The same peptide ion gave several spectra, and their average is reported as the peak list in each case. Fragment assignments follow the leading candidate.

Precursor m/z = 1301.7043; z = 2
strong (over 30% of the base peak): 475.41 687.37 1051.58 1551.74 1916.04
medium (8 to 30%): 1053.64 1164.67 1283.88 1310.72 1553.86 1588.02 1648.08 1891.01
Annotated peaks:
* 475.41 = b2
* 687.37 = b4
* 1051.58 = y6
* 1310.72 = b9
* 1551.74 = b11
* 1648.08 = b12-NH3
* 1891.01 = b14
* 1916.04 = y13
Likeliest peptide: (+304.21)-GIPDAEEFFLQLPENFK(+304.21)
Certainty: 90%
Modified residues: an iTRAQ 8-plex tag on the N-terminus and an iTRAQ 8-plex tag on K17
Elemental formula: C108[13C]14H184N26[15N]2O34
Monoisotopic mass: 2601.3940 Da
Protein: Pentatricopeptide repeat-containing protein At1g02150 (At1g02150, Q8LPS6)
Position in protein: 151-167
Order not fixed by the main ion series: G1-I2, P3-D4, A5-F9, L10-Q11, L12-E14, N15-K17

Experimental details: Source species: Arabidopsis thaliana. Fragmentation was done with CID. Low-resolution MS/MS; allow 0.5 m/z on fragment masses.